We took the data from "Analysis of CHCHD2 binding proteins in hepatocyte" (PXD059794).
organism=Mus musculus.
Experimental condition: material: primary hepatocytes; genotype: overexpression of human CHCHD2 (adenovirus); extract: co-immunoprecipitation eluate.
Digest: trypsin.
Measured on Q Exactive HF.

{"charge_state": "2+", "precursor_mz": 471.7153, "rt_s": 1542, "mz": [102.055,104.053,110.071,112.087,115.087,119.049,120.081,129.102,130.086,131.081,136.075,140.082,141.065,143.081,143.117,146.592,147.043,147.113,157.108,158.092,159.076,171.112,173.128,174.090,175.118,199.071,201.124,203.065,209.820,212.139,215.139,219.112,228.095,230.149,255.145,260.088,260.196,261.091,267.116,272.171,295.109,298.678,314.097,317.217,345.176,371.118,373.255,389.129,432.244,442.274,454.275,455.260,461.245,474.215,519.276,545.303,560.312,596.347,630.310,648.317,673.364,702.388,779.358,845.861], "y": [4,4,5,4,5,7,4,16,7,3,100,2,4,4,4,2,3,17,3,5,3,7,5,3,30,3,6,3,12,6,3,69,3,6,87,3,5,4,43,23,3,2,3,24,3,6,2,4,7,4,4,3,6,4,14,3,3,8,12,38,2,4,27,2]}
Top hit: YMESDGIK
ID confidence: confident
Theoretical neutral mass: 941.4164 Da
Error: -0.4 ppm
Backbone bonds with an ion: 7 of 7
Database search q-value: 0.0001
Source protein: Carbamoyl-phosphate synthase [ammonia], mitochondrial (Cps1, Q8C196)
Location: 120-127
Order not fixed by the main ion series: none
Fragment matches: Imm-Y = 136.075; a2 = 267.116; y6 = 648.317; y7 = 779.358; y3 = 317.217; y1 = 147.113; y1-H2O = 129.102; y5 = 519.276; y6-H2O = 630.310; y1-NH3 = 130.086; int. GI = 171.112; y4 = 432.244; y2 = 260.196; int. GI-CO = 143.117; Imm-E = 102.055; int. ESDG = 389.129; Imm-M = 104.053; int. ME = 261.091; b2 = 295.109; int. SDG = 260.088; int. SD = 203.065